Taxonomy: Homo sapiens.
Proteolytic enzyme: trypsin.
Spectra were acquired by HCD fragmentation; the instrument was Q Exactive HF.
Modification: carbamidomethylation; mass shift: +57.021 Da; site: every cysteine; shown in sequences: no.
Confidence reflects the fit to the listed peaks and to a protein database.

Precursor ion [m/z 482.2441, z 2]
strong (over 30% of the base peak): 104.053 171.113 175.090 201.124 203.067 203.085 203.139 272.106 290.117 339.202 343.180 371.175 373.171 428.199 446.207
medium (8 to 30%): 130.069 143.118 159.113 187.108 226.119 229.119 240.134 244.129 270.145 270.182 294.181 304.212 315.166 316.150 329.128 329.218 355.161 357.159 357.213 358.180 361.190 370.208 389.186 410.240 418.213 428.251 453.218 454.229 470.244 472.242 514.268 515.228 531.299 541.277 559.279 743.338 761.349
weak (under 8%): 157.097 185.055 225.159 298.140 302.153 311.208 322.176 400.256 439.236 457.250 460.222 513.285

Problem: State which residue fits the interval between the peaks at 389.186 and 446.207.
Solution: The gap amounts to 57.021; the matching residue is glycine (G) at residue mass 57.021.

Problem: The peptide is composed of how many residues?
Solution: 10 residues.

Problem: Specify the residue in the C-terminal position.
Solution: The residue is alanine (A).

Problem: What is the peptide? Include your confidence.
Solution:
1) MASVGLSDIA (98%)

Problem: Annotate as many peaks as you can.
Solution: 272.106 b3-H2O, 371.175 b4-H2O, 290.117 b3, 203.139 y2, 104.053 imm. M, 446.207 b5, 175.090 a2, 201.124 internal LS, 203.067 internal SD, 373.171 internal GLSD, 203.085 b2, 428.199 b5-H2O, 171.113 internal GL, 541.277 b6-H2O, 361.190 a4, 143.118 internal GL-CO, 244.129 internal SVG, 357.213 internal SVGL, 159.113 internal SV-CO, 316.150 internal LSD, 743.338 b8-H2O, 389.186 b4, 761.349 b8, 187.108 internal SV, 226.119 internal SVG-H2O, 229.119 internal DI, 315.166 internal ASVG, 270.182 internal VGL, 418.213 a5, 298.140 internal LSD-H2O, 185.055 internal SD-H2O, 157.097 internal VG

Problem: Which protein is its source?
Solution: Basement membrane-specific heparan sulfate proteoglycan core protein (HSPG2, P98160), residues 702 to 711.

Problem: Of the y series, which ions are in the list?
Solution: y2.